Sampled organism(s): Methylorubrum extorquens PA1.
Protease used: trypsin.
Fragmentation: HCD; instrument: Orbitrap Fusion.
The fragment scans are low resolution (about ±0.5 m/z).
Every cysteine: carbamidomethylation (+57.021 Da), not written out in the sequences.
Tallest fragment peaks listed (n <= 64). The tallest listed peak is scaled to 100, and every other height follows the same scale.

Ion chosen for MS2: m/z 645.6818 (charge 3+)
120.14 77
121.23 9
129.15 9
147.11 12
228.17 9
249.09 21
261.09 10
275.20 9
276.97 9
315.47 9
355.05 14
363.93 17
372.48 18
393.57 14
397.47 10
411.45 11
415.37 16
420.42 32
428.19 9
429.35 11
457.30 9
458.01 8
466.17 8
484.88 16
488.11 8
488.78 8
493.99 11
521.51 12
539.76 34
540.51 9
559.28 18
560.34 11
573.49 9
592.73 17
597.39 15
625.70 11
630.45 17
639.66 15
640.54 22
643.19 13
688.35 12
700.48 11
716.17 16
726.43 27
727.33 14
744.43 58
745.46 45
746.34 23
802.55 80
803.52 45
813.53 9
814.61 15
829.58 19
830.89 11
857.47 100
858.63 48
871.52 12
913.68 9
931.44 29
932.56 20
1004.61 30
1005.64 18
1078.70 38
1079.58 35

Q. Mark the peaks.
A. {"147.11": "y1 +K", "275.20": "y2 +K", "630.45": "y6", "745.46": "y7 +D", "802.55": "y8 +G", "931.44": "y9 +E", "466.17": "y9²⁺", "1078.70": "y10 +F", "539.76": "y10²⁺", "228.17": "b2 +NL", "744.43": "b7", "857.47": "b8 +L", "429.35": "b8²⁺", "1004.61": "b9 +F", "830.89": "b16²⁺", "129.15": "y1-H2O", "726.43": "b7-H2O", "493.99": "b9-H2O²⁺", "639.66": "parent-H2O³⁺", "120.14": "immonium F", "727.33": "b7-H2O isotope", "746.34": "y7 isotope", "803.52": "y8 isotope", "858.63": "b8 isotope", "932.56": "y9 isotope", "1005.64": "b9 isotope"}

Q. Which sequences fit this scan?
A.
1. NLRGTTTLFEGDAANVKK: confident

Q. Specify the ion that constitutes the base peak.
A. The peak at m/z 857.47 is assigned to b8, which represents the first 8 residues (NLRGTTTL), charge 1+.

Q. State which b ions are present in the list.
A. b2, b7, b8, b9 and b16.